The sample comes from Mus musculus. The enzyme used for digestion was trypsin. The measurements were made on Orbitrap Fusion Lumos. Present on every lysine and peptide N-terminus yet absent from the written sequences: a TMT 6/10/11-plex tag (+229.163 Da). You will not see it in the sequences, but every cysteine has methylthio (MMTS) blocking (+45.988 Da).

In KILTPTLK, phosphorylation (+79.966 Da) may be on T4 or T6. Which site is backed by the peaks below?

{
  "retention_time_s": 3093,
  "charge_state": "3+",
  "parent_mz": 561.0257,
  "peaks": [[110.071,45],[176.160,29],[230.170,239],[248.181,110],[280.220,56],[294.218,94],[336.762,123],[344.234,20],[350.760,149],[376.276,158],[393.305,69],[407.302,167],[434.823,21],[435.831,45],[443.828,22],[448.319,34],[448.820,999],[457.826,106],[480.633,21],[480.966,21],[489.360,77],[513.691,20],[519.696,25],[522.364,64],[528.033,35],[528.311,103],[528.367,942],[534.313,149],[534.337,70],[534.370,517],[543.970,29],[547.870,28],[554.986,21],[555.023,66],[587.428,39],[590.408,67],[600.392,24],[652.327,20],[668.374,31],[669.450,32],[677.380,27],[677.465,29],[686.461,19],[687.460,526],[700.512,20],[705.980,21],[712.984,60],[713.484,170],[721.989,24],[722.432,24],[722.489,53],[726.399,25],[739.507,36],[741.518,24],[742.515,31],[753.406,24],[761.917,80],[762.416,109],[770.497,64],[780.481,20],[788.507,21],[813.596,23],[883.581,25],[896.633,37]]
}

Fits T4, not T6: y4++ at 344.234, y3+ at 590.408 and y4+ at 687.460. The site is T4: KILT(+79.97)PTLK.

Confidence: secure, 99%
Ion assignments: b4-H3PO4++ 448.820, prec-H3PO4+++ 528.367, y4+ 687.460, tag ion 230.170, b3++ 407.302, y1+ 376.276, b2++ 350.760, b1++ 294.218, y2+ 489.360, y3+ 590.408, prec-H2O+++ 555.023, y5-H3PO4+ 770.497, b1+ 587.428, b4-H3PO4+ 896.633, y4-H2O+ 669.450, b6-H3PO4++ 547.870, y6-H3PO4+ 883.581, b3+ 813.596, b2+ 700.512, y4++ 344.234